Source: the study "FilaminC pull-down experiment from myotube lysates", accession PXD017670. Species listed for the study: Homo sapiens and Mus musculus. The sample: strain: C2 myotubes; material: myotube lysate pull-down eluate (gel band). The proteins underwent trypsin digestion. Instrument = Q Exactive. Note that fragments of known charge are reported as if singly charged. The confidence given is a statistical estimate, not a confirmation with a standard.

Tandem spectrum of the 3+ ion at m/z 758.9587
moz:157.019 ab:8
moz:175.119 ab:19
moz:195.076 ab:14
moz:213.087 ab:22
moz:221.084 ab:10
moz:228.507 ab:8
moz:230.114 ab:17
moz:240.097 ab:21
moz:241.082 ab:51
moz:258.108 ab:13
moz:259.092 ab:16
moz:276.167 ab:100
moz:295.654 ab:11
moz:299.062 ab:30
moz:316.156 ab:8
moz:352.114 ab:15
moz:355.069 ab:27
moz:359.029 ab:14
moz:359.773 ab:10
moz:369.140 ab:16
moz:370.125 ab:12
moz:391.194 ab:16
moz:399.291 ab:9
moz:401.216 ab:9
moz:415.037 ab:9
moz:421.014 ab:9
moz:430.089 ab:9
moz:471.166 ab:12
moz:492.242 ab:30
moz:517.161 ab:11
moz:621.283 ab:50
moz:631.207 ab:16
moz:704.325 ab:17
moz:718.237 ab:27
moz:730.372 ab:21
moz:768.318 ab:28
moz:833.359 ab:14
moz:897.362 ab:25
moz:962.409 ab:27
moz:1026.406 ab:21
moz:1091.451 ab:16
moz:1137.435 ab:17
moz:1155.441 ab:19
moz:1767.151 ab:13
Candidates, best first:
1. QEEM(+15.99)NSQQEEEEM(+15.99)ETDTR - near certain, 99%
PTMs: oxidation on M4 and oxidation on M13 | Chemical formula: C85H135N25O44S2 | Calculated monoisotopic mass: 2273.8536 Da | Precursor error: +0.3 ppm | Bond coverage: 10 of 17 | Protein: Splicing factor 3B subunit 2 (Sf3b2, Q3UJB0) | Position in protein: 267-284 | Protein's organism: Mus musculus | Observed mass: 2273.854 Da | Order not fixed by the main ion series: Q1-E2, E3-E9
Annotation:
  175.119 y1
  276.167 y2
  391.194 y3
  492.242 y4
  621.283 y5
  768.318 y6
  897.362 y7
  1026.406 y8
  1155.441 y9
  258.108 b2
  704.325 y6-CH4SO
  833.359 y7-CH4SO
  962.409 y8-CH4SO
  1091.451 y9-CH4SO
  1137.435 y9-H2O
  240.097 b2-H2O
  241.082 b2-NH3
  369.140 b3-H2O
  370.125 b3-NH3
  517.161 b4-NH3
  631.207 b5-NH3
  718.237 b6-NH3
  230.114 a2
  259.092 internal-EE